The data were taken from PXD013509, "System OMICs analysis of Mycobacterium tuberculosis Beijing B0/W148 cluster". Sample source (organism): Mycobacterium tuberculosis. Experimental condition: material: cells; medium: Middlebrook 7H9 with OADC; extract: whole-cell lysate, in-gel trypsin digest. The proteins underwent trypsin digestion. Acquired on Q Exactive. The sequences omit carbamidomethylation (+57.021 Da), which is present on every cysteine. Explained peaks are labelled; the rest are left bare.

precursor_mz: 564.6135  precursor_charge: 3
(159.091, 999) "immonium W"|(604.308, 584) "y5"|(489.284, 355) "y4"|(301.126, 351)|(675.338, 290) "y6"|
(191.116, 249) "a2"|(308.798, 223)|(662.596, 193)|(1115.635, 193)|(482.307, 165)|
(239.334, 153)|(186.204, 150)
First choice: AFWNVVNWADVQSR (prob. 60%); or another sequence or form (prob. 40%)
Neutral mass: 1690.819 Da